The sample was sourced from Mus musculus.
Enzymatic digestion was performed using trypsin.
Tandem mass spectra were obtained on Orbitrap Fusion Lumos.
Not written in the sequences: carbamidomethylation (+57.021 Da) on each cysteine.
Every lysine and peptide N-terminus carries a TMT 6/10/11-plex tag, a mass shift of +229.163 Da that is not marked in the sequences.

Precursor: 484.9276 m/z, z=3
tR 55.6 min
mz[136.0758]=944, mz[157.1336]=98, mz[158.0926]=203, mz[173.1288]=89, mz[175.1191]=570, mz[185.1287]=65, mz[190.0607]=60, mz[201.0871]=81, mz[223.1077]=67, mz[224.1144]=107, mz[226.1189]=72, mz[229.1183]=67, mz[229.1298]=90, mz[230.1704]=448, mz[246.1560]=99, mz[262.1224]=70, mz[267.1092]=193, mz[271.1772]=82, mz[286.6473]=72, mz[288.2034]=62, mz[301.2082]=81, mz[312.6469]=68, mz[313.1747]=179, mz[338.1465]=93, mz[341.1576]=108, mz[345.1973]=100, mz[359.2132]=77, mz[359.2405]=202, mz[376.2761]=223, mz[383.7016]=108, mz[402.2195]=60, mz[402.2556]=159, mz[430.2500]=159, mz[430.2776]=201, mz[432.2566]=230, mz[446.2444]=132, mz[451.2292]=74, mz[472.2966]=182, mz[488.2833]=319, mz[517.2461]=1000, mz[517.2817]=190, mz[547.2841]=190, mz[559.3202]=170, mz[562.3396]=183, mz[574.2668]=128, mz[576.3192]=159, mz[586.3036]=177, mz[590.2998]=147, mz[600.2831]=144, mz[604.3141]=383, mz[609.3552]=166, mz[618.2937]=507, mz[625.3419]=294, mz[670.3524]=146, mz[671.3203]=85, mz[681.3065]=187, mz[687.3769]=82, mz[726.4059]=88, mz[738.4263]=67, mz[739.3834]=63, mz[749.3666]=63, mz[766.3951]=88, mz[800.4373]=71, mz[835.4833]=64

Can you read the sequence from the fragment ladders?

Precursor m/z = 484.9276, charge = 3+, neutral mass = 1451.761 Da.

y ladder, read from the C-terminal end, beginning with water plus a proton (19.018):
y1 175.1191: +156.1013 = R
y2 288.2034: +113.0843 = L/I
y3 359.2405: +71.0371 = A
y4 488.2833: +129.0428 = E
y5 625.3419: +137.0586 = H
y6 738.4263: +113.0844 = L/I
y7 835.4833: +97.0570 = P
Step from the last y ion to MH+: 617.28 = a gap, left open

b ladder from the N-terminus, baseline proton = 1.007:
b1 345.1973: +344.1900 = D with the terminal +229.16
b2 402.2195: +57.0222 = G
b3 517.2461: +115.0266 = D
b4 618.2937: +101.0476 = T

The matching sequence is DGDTPLHEALR, which has a calculated mass of 1451.757 Da. The mass differences alone cannot distinguish L from I.

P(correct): 99%
Identified fragments:
mz,ion
158.0926,y1-NH3
175.1191,y1
230.1704,cleaved tag
271.1772,y2-NH3
288.2034,y2
313.1747,y5^2+
338.1465,int HEA
345.1973,b1
359.2405,y3
402.2195,b2
451.2292,int LHEA
488.2833,y4
517.2461,b3
590.2998,a4
600.2831,b4-H2O
618.2937,b4
625.3419,y5
738.4263,y6
835.4833,y7
Apparently also in the isolation window: ESASYQEALAR/3 at m/z 485.26, with y2 246.1560, y4 430.2776, b2 446.2444, b3 517.2817, y5 559.3202, b4 604.3141, y6 687.3769